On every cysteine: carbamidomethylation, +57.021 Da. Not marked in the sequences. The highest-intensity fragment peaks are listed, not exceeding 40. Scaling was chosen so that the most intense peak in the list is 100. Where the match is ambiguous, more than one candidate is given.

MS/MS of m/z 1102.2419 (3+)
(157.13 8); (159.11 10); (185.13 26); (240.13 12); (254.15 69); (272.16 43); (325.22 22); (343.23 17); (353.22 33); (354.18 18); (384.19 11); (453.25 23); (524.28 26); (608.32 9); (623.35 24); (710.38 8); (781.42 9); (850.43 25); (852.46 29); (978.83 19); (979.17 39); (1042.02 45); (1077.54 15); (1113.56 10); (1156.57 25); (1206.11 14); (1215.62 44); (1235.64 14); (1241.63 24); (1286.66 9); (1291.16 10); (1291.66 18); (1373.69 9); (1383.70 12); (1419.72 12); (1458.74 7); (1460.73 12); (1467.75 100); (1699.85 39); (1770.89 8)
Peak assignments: 1215.62 y11, 608.32 y11++, 1286.66 y12 +A, 1373.69 y13 +S, 1460.73 y14 +S, 1699.85 y17 +PAA, 850.43 y17++, 1770.89 y18 +A, 1042.02 y22++, 1077.54 y23++ +A, 1156.57 y25++ +SA, 1206.11 y26++ +V, 1241.63 y27++ +A, 1291.16 y28++ +V, 1383.70 y31++ +GGA, 1467.75 y33++ +PA, 185.13 b2 +LA, 272.16 b3 +S, 1458.74 y33-H2O++, 254.15 b3-H2O, 353.22 b4-H2O, 157.13 a2, 240.13 internal AAP, 354.18 internal PAGGA, 384.19 internal PGSAA, 453.25 internal PAGGAV, 1291.66 y28++ isotope
Sequence: LASVPAGGAVAVSAAPGSAAPAASSAPAAAEEKKDEK
Certainty: 90%
Molecular formula: C141H234N40O51
Theoretical neutral mass: 3303.6947 Da
Precursor error: +2.8 ppm
Share of listed intensity explained: 74%
Bonds covered: 16 of 36
Species: Cricetulus griseus
Residues whose order the peaks leave open: L1-A2, P5-A6, G7-A9, S13-A14, P16-A19, P21-A23, P27-K37

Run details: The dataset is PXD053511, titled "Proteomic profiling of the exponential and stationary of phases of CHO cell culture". Species: Cricetulus griseus. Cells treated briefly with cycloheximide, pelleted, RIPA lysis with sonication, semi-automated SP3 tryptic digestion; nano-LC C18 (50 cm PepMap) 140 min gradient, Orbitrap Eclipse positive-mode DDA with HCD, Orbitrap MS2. The sample: strain: CHO-K1GS (non-antibody producing); material: cell pellet; medium: CD FortiCHO with 4 mM L-glutamine; treatment: cycloheximide before harvest; dose: 100 µg/ml for 5 min; time: 96 h (exponential phase). The protease here was trypsin. Acquisition: HCD on Orbitrap Eclipse.